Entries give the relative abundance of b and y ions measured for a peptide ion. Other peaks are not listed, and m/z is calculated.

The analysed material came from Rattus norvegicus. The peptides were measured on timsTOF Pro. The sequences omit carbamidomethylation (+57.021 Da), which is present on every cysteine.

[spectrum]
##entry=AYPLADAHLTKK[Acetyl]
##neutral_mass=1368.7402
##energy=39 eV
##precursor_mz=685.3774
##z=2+
	[317.218, 53] [y2]
	[332.160, 83] [b3]
	[418.266, 10] [y3]
	[445.245, 37] [b4]
	[516.282, 76] [b5]
	[531.350, 100] [y4]
	[668.409, 34] [y5]
	[702.346, 17] [b7]
	[739.446, 64] [y6]
	[839.405, 29] [b8]
	[854.473, 53] [y7]
	[925.510, 95] [y8]
	[952.489, 40] [b9]
	[1038.594, 27] [y9]
	[1135.647, 34] [y10]

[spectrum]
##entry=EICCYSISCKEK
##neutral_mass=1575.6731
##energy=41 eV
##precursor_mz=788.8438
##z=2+
	[563.195, 80] [b4]
	[651.313, 76] [y5]
	[726.259, 76] [b5]
	[764.397, 62] [y6]
	[851.429, 59] [y7]
	[1014.492, 100] [y8]
	[1174.523, 61] [y9]

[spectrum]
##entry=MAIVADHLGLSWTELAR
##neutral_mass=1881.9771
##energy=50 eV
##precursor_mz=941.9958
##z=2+
	[316.169, 41] [b3]
	[415.237, 51] [b4]
	[589.330, 100] [y5]
	[601.301, 48] [b6]
	[738.360, 59] [b7]
	[775.410, 47] [y6]
	[851.444, 53] [b8]
	[862.442, 45] [y7]
	[908.466, 32] [b9]
	[975.526, 43] [y8]
	[1021.550, 9] [b10]
	[1032.547, 28] [y9]
	[1145.631, 34] [y10]
	[1282.690, 36] [y11]
	[1395.709, 46] [b13]
	[1397.717, 34] [y12]
	[1468.754, 29] [y13]

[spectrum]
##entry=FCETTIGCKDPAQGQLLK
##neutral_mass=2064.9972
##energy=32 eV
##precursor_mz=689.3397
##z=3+
	[260.197, 25] [y2]
	[308.106, 45] [b2]
	[373.281, 24] [y3]
	[427.758, 39] [y8++]
	[437.149, 20] [b3]
	[485.272, 33] [y9++]
	[501.340, 11] [y4]
	[538.197, 33] [b4]
	[549.241, 24] [b9++]
	[549.319, 31] [y10++]
	[558.361, 19] [y5]
	[606.755, 40] [b10++]
	[629.335, 43] [y11++]
	[639.244, 9] [b5]
	[655.281, 27] [b11++]
	[657.845, 40] [y12++]
	[686.420, 36] [y6]
	[690.800, 19] [b12++]
	[714.387, 51] [y13++]
	[752.328, 17] [b6]
	[757.457, 22] [y7]
	[764.911, 61] [y14++]
	[815.435, 100] [y15++]
	[847.369, 20] [b15++]
	[854.509, 60] [y8]
	[879.956, 62] [y16++]
	[903.911, 8] [b16++]
	[959.972, 22] [y17++]
	[960.453, 7] [b17++]
	[969.380, 21] [b8]
	[969.536, 21] [y9]
	[1097.631, 8] [y10]

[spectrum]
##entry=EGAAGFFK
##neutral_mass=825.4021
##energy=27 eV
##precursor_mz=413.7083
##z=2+
	[441.250, 84] [y3]
	[498.271, 100] [y4]
	[569.308, 58] [y5]
	[640.345, 95] [y6]
	[697.367, 73] [y7]

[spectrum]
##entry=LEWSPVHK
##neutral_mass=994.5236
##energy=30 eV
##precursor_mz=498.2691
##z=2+
	[243.134, 15] [b2]
	[284.172, 26] [y2]
	[383.240, 11] [y3]
	[429.213, 14] [b3]
	[480.293, 55] [y4]
	[516.245, 8] [b4]
	[567.325, 76] [y5]
	[613.298, 9] [b5]
	[712.366, 3] [b6]
	[753.404, 100] [y6]
	[849.425, 8] [b7]
	[882.447, 35] [y7]

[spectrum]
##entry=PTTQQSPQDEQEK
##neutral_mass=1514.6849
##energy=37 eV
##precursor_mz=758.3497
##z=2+
	[404.214, 54] [y3]
	[428.214, 46] [b4]
	[533.257, 51] [y4]
	[556.273, 44] [b5]
	[643.305, 53] [b6]
	[648.284, 93] [y5]
	[740.357, 37] [b7]
	[776.342, 37] [y6]
	[868.416, 22] [b8]
	[873.395, 85] [y7]
	[960.427, 100] [y8]
	[983.443, 31] [b9]
	[1088.485, 16] [y9]
	[1112.485, 39] [b10]
	[1216.544, 36] [y10]
	[1240.544, 25] [b11]
	[1317.592, 29] [y11]
	[1369.587, 32] [b12]
	[1418.639, 26] [y12]